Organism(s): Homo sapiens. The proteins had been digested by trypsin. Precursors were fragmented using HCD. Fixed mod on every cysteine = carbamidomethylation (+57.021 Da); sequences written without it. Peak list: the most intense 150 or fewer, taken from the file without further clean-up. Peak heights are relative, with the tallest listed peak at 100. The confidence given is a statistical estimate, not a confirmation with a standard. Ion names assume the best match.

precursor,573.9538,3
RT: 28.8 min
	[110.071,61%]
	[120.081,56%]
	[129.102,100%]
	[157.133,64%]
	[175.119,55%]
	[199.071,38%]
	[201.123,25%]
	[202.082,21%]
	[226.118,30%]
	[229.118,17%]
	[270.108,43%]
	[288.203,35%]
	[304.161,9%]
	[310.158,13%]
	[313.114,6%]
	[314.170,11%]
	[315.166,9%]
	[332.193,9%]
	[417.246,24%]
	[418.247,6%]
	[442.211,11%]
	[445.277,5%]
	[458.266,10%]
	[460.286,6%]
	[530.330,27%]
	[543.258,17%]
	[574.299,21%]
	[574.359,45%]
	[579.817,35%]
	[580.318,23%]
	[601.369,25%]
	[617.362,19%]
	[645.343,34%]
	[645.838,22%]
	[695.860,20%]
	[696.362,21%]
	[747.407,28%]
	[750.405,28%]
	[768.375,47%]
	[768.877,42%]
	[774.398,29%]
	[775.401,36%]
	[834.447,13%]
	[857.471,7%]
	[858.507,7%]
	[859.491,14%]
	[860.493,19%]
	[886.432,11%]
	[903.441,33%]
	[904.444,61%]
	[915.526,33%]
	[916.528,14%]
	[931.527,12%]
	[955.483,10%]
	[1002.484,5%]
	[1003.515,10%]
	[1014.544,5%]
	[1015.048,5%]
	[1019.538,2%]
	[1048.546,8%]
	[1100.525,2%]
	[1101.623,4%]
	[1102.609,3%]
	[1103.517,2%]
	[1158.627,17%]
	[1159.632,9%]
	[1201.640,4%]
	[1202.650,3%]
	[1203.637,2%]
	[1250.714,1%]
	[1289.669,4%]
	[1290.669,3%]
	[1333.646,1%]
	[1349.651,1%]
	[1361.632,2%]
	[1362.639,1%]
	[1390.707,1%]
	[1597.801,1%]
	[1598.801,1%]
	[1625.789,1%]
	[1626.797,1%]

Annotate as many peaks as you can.
175.119: y1 +R | 288.203: y2 +I | 417.246: y3 +E | 530.330: y4 +I | 601.369: y5 +A | 858.507: y7 +EK | 915.526: y8 +G | 458.266: y8++ | 1158.627: y10 +GW | 579.817: y10++ | 1289.669: y11 +M | 645.343: y11++ | 1390.707: y12 +T | 695.860: y12++ | 202.082: b2 +SN | 313.114: b3-NH3 | 314.170: internal AIE | 315.166: internal GEK | 418.247: y3 iso1 | 580.318: y10++ iso1 | 696.362: y12++ iso1 | 916.528: y8 iso1 | 1159.632: y10 iso1 | 1290.669: y11 iso1

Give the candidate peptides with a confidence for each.
SNQTMGWGEKAIEIR (prob. 99%)